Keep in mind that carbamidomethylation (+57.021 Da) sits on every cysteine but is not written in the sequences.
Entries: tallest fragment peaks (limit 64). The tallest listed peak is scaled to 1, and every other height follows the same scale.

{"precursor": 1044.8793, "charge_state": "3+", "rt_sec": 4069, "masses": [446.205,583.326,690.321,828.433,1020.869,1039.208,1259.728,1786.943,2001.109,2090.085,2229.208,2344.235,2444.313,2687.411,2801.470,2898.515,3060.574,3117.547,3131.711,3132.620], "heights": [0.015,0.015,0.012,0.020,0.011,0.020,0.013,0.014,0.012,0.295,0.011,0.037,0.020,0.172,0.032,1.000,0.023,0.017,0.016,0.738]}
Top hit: AYPNPFVDEVTISDIANVNKVLVN[+0.9840]DISGK
ID confidence: 30%
Alternatives: AYPNPFVDEVTISDIANVN[+0.9840]KVLVNDISGK (25%); AYPNPFVDEVTISDIAN[+0.9840]VNKVLVNDISGK (25%)
Observed mass: 3131.616 Da
Fragment annotation for the leading candidate: 446.205: b4 | 690.321: b6 | 1039.208: parent-NH3+++ | 1786.943: y17 | 2001.109: y19 | 2229.208: y21 | 2344.235: y22 | 2687.411: y25 | 2801.470: y26 | 2898.515: y27 | 3132.620: parent

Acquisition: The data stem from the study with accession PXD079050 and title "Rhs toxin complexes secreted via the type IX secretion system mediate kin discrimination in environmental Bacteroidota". The sample was prepared from Chryseobacterium nematophagum. The sample: material: culture supernatant (secreted proteins); genotype: wild type; time: overnight culture; extract: TCA precipitation. The peptides come from proteins digested with trypsin. Analysis was carried out on timsTOF HT.